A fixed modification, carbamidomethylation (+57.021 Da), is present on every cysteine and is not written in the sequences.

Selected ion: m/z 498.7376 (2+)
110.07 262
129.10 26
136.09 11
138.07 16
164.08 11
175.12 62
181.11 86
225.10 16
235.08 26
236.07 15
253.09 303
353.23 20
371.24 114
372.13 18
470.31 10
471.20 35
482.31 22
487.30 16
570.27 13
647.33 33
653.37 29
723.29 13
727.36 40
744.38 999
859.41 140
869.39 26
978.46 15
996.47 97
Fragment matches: 175.12: y1 | 487.30: y4 | 647.33: y5 | 744.38: y6 | 859.41: y7 | 253.09: b2 | 723.29: b6 | 727.36: y6-NH3 | 235.08: b2-H2O | 225.10: a2 | 996.47: precursor | 372.13: PCN internal | 471.20: PCNV internal | 570.27: PCNVV internal | 110.07: H immonium
Putative IDs:
* HDPCNVVR (0.99)
Mods: only the fixed ones
Theoretical neutral mass: 995.4607 Da
Backbone bonds with an ion: 6 of 7
Observed mass: 995.461 Da
Order taken from the database: N5-V6

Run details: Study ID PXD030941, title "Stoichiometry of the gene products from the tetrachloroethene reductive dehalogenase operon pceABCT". Cleaved with trypsin. Mass spectrometer used: Orbitrap Exploris 480.